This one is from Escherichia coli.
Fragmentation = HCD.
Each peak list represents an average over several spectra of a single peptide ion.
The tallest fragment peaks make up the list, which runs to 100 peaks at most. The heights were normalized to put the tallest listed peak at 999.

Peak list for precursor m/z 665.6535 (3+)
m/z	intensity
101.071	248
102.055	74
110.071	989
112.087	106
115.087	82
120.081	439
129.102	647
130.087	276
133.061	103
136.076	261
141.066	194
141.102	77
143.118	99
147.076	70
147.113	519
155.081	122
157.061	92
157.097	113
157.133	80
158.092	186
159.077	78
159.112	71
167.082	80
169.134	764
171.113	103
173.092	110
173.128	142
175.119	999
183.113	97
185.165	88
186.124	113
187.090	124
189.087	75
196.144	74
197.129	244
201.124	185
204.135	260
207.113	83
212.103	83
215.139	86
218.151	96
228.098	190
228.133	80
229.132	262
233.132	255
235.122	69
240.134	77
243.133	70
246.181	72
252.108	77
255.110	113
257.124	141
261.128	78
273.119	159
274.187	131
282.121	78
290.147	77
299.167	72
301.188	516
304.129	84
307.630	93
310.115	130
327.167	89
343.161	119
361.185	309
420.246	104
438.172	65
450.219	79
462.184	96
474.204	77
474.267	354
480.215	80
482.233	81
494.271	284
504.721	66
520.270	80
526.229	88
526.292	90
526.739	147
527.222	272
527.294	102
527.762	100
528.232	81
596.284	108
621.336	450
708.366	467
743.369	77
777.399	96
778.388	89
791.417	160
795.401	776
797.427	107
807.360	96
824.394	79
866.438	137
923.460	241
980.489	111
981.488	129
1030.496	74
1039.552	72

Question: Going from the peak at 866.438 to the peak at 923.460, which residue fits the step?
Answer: The distance between the peaks is 57.022, which fits the residue mass of glycine (G), 57.021.

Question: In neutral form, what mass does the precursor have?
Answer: Evaluating 3 × (m/z − 1.00728) gives 1993.939 Da.

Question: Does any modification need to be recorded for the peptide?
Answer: Yes, this peptide carries carbamidomethylation on C1.

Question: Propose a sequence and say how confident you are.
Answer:
- C[Carbamidomethyl]DVEGRARAGGASSFLADR (almost certain, 99%)

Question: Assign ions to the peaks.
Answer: E immonium 102.055, R-NH3 immonium 112.087, F immonium 120.081, y1-NH3 158.092, y1 175.119, internal AGGA 257.124, y2-NH3 273.119, y2 290.147, y3 361.185, y4 474.267, y10-NH3 2+ 482.233, y5 621.336, y6 708.366, y7 795.401, y8 866.438, y9 923.460, y10 980.489, y10 isotope 981.488

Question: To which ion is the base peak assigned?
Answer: m/z 175.119 is assigned as y1, that is, the last residue (R), charge 1+.

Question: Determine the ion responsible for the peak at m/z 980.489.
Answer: m/z 980.489, ion y10, the last 10 residues (GGASSFLADR), charge 1+.

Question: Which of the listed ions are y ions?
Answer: y1, y2, y3, y4, y5, y6, y7, y8, y9 and y10.